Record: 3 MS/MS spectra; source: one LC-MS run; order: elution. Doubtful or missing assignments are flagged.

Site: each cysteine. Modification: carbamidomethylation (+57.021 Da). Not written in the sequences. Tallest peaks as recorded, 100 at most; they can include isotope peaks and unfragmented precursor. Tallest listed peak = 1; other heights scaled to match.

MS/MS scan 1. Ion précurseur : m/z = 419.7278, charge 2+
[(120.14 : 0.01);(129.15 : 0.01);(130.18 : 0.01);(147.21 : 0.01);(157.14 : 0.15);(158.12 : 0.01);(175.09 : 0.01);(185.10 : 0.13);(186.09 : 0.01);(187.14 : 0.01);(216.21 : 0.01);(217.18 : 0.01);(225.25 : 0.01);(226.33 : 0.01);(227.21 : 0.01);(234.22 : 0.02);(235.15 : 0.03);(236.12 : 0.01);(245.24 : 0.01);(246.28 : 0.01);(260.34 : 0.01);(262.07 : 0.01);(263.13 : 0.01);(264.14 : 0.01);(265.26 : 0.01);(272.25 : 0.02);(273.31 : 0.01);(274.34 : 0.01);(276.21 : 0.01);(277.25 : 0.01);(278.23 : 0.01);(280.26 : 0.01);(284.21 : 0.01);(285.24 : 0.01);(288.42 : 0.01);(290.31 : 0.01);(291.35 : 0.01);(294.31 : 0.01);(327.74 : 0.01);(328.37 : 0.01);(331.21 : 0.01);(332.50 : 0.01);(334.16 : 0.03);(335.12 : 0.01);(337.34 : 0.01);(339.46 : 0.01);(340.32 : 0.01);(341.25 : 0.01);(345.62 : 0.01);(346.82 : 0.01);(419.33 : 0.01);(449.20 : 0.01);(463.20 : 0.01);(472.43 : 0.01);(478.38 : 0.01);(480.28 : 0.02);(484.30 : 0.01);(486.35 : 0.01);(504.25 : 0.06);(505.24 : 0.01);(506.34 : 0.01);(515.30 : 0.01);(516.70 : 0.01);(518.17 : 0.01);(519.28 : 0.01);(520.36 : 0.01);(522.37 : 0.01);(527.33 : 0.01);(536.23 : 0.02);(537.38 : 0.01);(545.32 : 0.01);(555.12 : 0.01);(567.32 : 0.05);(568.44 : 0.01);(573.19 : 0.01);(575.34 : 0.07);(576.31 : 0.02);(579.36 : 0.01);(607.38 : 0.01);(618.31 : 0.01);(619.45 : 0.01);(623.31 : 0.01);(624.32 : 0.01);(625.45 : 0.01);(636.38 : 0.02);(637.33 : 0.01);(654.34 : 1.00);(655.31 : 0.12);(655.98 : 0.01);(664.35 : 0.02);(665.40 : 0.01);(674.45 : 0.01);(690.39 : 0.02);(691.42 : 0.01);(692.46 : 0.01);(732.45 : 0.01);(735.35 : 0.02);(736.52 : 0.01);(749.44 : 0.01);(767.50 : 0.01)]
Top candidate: AISSWFK
ID confidence: 75%
Other candidates: anything else (25%)
Ions assigned: 567.32 y4 | 654.34 y5 | 185.10 b2 | 636.38 y5-18 | 157.14 a2 | 664.35 a6 | 568.44 y4 iso1 | 637.33 y5-18 iso1 | 655.31 y5 iso1

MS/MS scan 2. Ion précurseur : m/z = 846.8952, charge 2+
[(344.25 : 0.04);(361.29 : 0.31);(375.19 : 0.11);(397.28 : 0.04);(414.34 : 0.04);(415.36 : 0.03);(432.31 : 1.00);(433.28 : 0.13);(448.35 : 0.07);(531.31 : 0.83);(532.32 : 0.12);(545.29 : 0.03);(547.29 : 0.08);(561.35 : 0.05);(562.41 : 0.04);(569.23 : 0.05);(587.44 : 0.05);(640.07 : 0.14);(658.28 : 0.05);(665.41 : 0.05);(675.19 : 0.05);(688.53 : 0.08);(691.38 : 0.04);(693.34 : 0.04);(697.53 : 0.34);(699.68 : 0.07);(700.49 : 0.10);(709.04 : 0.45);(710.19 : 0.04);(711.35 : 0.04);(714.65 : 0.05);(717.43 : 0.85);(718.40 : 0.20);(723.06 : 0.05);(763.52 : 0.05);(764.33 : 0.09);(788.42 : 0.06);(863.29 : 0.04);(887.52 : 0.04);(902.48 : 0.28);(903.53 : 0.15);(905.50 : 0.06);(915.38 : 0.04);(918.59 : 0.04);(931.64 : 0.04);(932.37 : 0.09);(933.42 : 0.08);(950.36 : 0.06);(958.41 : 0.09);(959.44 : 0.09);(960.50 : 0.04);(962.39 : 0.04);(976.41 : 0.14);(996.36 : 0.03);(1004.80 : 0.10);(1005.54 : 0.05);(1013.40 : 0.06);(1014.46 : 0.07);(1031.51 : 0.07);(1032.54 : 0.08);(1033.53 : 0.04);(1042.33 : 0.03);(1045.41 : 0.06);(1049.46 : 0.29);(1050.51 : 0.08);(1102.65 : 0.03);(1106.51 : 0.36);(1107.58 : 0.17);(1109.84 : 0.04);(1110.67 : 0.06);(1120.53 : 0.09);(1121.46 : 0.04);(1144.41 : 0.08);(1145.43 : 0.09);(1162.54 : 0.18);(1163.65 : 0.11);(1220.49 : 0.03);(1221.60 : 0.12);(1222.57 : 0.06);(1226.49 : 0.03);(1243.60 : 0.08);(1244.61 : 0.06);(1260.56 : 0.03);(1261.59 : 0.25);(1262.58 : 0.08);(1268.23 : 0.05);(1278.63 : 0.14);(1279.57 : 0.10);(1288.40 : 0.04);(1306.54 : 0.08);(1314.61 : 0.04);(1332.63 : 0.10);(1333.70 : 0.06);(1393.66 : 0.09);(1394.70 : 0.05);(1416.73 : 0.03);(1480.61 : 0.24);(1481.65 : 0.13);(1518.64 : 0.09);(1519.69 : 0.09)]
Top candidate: no peptide assigned

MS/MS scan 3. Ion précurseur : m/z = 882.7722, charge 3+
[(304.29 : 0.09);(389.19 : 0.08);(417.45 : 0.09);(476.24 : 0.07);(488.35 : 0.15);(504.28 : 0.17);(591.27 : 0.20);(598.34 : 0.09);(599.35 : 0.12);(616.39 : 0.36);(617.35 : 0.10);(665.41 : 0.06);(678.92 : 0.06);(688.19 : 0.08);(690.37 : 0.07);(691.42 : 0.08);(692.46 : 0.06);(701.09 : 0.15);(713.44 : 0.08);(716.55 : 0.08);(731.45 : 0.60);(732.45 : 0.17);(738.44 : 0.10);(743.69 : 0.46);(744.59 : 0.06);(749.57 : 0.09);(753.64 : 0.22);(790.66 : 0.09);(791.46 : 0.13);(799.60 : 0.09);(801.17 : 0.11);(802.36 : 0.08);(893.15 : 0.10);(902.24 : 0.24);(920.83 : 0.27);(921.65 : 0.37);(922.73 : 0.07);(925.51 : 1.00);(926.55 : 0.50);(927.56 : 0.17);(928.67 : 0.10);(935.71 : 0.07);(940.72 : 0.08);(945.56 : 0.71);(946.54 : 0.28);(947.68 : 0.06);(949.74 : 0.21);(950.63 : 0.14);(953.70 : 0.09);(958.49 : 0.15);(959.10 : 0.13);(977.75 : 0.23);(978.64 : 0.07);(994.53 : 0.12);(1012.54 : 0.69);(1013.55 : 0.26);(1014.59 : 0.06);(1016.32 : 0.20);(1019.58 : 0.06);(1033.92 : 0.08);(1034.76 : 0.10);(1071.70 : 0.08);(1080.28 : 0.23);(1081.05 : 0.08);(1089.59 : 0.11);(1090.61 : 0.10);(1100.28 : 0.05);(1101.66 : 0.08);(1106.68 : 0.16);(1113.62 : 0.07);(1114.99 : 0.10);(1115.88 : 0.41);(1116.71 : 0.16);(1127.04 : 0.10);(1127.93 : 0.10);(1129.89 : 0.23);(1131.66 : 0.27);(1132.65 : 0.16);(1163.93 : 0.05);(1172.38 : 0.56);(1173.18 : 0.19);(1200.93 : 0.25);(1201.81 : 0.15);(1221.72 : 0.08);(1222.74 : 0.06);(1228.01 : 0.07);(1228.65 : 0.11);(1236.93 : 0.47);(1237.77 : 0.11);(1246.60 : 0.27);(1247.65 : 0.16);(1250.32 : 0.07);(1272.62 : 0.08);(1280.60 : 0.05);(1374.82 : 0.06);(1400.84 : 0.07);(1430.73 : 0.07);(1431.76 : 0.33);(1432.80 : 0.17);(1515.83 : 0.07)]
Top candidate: AAAGSFAHLVSPYQDWTLDQALER
ID confidence: 99%
Ions assigned: 304.29 y2 | 488.35 y4 | 616.39 y5 | 731.45 y6 | 945.56 y8 | 1131.66 y9 | 1246.60 y10 | 1374.82 y11 | 925.51 b10 | 1012.54 b11 | 1272.62 b13 | 1400.84 b14 | 701.09 b14^2 | 1515.83 b15 | 1016.32 b19^2 | 1080.28 b20^2 | 1115.88 b21^2 | 1172.38 b22^2 | 1236.93 b23^2 | 598.34 y5-18 | 599.35 y5-17 | 1113.62 y9-18 | 1228.65 y10-18 | 994.53 b11-18 | 749.57 b15-18^2 | 893.15 b17-18^2 | 949.74 b18-18^2 | 1106.68 b21-18^2 | 713.44 b8 or y6-18 | 902.24 b17^2 or y15-18^2 | 958.49 b18^2 or y16-18^2 | 617.35 y5 iso1 | 732.45 y6 iso1 | 926.55 b10 iso1 | 946.54 y8 iso1 | 1013.55 b11 iso1 | 1132.65 y9 iso1 | 1247.65 y10 iso1

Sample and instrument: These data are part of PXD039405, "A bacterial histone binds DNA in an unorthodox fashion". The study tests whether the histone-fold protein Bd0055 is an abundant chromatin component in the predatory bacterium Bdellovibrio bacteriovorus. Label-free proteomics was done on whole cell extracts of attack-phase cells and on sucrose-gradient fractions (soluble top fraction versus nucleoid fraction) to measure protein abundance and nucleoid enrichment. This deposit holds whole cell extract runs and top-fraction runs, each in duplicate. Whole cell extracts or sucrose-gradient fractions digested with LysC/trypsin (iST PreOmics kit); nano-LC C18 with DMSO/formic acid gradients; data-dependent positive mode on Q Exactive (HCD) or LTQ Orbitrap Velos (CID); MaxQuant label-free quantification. Experimental condition: organism: Bdellovibrio bacteriovorus; material: cells; extract: sucrose gradient top fraction (soluble cytosolic proteins); method: LTQ Orbitrap Velos, CID, 120 min stepped gradient. Protease: trypsin. The technique used to fragment the peptides was CID. Low-resolution MS/MS; allow 0.5 m/z on fragment masses.